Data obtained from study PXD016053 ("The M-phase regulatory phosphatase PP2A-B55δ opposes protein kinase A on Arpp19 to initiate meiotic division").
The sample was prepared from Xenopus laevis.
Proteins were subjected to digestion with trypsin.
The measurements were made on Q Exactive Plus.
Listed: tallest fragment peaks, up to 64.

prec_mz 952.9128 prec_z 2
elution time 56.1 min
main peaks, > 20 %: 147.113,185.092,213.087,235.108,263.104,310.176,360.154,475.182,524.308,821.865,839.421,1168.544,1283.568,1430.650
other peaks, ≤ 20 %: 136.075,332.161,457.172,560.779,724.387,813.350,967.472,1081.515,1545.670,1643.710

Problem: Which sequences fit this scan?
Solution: DFPDFDSNQDAETLYK
Confidence: 99%

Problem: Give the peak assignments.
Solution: y1 (147.113); y2 (310.176); y4 (524.308); y6 (724.387); y7 (839.421); y8 (967.472); y9 (1081.515); y10 (1168.544); y11 (1283.568); y12 (1430.650); y13 (1545.670); y14^2 (821.865); b2 (263.104); b3 (360.154); b4 (475.182); y14-17^2 (813.350); b4-18 (457.172); a2 (235.108); a3 (332.161); int(PD-28) (185.092); int(PD) (213.087); Imm-Y (136.075)

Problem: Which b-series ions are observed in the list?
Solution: b2, b3 and b4.